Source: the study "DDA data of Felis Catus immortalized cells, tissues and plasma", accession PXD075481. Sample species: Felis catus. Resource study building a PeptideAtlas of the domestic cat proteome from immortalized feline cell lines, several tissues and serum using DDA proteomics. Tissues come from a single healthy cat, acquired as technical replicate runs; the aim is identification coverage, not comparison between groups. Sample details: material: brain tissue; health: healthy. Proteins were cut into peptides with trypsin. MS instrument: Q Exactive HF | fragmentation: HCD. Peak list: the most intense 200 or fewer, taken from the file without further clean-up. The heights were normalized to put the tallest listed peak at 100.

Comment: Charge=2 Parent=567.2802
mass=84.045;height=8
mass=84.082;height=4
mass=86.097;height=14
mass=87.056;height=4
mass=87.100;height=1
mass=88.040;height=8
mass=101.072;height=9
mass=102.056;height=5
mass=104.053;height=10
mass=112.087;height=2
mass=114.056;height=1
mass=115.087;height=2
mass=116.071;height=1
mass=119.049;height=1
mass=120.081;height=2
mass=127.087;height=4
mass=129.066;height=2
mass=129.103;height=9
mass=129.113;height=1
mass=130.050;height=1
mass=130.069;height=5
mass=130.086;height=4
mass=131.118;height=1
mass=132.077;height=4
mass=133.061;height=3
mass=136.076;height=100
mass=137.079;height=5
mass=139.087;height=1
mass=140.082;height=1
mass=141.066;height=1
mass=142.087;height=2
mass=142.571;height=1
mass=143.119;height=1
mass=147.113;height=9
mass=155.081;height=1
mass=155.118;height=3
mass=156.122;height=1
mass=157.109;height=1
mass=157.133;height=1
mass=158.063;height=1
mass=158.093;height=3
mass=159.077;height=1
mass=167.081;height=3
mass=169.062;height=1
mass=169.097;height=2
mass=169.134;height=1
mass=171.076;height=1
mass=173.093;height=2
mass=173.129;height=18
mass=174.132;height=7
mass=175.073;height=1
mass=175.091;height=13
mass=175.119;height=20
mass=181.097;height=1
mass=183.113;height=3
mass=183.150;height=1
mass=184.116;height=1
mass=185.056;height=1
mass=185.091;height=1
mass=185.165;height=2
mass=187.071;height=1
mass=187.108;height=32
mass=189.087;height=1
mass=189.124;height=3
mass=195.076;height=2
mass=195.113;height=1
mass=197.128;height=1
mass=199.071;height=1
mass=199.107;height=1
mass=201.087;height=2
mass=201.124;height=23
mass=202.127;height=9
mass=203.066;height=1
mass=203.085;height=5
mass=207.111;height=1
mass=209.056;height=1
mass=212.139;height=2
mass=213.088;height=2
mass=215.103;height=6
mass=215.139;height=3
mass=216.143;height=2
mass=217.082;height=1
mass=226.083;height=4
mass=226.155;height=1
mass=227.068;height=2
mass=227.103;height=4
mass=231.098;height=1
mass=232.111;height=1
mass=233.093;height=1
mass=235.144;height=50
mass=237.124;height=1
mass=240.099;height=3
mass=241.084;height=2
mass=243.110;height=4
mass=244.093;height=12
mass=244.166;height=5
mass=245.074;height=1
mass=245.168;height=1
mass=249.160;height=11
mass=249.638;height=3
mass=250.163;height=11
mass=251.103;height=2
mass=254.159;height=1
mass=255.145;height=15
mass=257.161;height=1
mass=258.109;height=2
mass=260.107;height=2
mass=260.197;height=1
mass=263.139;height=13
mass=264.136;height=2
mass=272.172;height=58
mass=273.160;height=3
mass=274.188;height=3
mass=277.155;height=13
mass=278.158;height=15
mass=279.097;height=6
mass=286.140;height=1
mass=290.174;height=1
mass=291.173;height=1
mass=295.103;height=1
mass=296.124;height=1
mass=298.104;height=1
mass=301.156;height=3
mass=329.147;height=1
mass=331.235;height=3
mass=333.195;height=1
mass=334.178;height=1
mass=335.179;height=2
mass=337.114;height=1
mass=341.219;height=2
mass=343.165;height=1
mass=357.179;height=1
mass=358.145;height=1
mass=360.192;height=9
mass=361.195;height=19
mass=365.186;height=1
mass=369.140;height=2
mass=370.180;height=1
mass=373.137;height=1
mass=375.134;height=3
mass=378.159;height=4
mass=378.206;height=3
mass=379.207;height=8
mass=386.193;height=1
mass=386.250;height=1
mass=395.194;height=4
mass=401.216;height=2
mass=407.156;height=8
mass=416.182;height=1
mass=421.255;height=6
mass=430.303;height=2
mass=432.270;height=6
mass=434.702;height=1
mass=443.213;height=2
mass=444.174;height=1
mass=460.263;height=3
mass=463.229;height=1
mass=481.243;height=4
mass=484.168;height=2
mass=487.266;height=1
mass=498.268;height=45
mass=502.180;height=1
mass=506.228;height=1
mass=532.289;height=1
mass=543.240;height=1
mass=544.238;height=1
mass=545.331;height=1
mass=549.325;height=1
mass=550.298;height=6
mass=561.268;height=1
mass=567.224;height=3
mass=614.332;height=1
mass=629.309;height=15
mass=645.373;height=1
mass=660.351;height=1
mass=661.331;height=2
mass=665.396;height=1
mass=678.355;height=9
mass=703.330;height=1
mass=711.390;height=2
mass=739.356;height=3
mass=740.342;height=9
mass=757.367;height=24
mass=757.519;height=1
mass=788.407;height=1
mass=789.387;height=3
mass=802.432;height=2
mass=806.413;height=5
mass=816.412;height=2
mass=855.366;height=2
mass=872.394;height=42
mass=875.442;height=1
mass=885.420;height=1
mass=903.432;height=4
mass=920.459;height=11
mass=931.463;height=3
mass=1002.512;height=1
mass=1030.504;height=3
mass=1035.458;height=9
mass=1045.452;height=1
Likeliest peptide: MAEGEADVALK
Confidence: very likely
Other possibilities: nothing close
Cleavages seen: 8 of 10 | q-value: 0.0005 | Protein: Optineurin (OPTN, A0ABI7XJT6) | Position in protein: 183-193 | Protein's organism: Felis catus | Order not fixed by the main ion series: G4-A6
Peak annotations: imm. E-H2O (84.045) | imm. K-NH3 (84.082) | imm. L/I (86.097) | imm. L/I+i (87.100) | imm. D (88.040) | imm. E (102.056) | imm. M (104.053) | y1-H2O (129.103) | y1-NH3 (130.086) | y1 (147.113) | a2 (175.091) | b2 (203.085) | y2 (260.197) | y3 (331.235) | y4 (430.303) | y5 (545.331) | y8 (802.432) | y10 (1002.512)